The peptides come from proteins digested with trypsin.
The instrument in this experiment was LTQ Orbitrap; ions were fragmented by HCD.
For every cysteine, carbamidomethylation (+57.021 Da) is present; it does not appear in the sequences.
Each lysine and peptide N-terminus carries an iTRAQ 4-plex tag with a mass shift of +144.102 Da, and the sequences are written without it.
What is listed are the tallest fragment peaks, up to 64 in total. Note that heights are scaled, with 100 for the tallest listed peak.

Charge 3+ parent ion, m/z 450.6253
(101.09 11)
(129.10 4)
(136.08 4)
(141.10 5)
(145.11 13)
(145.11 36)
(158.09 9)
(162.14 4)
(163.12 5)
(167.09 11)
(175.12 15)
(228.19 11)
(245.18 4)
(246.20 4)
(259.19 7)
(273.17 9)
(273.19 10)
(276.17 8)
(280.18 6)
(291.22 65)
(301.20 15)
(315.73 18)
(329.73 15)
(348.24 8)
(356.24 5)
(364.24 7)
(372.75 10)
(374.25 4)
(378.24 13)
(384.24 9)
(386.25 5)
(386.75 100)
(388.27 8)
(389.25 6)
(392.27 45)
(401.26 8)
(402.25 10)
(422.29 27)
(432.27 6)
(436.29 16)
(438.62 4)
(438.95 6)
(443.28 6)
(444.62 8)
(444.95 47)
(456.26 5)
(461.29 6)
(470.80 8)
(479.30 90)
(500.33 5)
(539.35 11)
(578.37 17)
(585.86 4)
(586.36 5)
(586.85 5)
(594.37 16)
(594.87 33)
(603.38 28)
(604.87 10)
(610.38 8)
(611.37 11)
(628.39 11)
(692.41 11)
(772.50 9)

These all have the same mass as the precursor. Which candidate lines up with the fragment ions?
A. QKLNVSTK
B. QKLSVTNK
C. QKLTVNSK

Answer: A
Count of matched b and y ions: 12 for A, 6 for B and 7 for C.

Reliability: 90%
Peak identities:
245.18 → a1
273.17 → b1
273.19 → b2^2
291.22 → y1
329.73 → b3^2
374.25 → y2-18
386.75 → b4^2
392.27 → y2
436.29 → b5^2
444.62 → precursor-18^3
444.95 → precursor-17^3
461.29 → y3-18
470.80 → b6-18^2
479.30 → y3
500.33 → internal-KLN
539.35 → y7^2
578.37 → y4
692.41 → y5
772.50 → b4